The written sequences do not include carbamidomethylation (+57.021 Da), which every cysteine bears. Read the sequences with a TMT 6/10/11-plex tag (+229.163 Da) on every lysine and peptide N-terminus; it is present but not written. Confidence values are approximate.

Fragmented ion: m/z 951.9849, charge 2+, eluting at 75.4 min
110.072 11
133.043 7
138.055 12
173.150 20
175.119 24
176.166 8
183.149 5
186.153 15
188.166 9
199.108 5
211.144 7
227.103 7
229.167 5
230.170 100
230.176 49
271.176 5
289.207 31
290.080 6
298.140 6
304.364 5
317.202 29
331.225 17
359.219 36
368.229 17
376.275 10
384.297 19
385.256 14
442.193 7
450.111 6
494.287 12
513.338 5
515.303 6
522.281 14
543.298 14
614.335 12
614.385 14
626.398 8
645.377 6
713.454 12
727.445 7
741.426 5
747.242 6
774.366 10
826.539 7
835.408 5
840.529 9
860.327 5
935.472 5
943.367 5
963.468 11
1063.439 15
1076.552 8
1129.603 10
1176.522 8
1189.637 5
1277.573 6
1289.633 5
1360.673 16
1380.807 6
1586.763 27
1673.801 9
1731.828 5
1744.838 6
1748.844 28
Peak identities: y1 +R = 175.12; y3 +PL = 385.26; y5 +LQ = 626.40; y6 +T = 727.45; y7 +L = 840.53; y9 +CE = 1129.60; y10 +C = 1289.63; y11 +A = 1360.67; y13 +PE = 1586.76; b1 +S = 317.20; b3 +PE = 543.30; b4 +A = 614.34; b5 +C = 774.37; b7 +CE = 1063.44; b8 +L = 1176.52; b9 +T = 1277.57; y2-NH3 = 271.18; y3-NH3 = 368.23; a1 = 289.21; a3 = 515.30; internal-PEA = 298.14; internal-CCE = 450.11; internal-PEACCE = 747.24; C(cam) immonium = 133.04; whole tag = 230.17
Candidate sequences:
1) SPEACCELTLQPLR (99%)
Modifications: only the fixed ones
Chemical formula: C77[13C]4H136N21[15N]O26S2
Theoretical neutral mass: 1901.9542 Da
Error: +0.5 ppm
Backbone bonds with an ion: 9 of 13
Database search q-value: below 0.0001
Protein match: Uroporphyrinogen decarboxylase (UROD, P06132)
Location: 61-74
Precursor neutral mass: 1901.955 Da

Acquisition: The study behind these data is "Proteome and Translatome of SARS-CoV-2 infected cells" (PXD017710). Source species: Homo sapiens. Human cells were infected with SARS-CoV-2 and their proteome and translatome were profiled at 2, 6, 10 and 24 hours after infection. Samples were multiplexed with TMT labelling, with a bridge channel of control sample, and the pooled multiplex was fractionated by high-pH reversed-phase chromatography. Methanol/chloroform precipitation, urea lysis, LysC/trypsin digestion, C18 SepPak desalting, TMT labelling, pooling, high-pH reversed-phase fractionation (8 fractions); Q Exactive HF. The proteins were cleaved with trypsin. MS2 spectra: HCD, acquired on Q Exactive HF.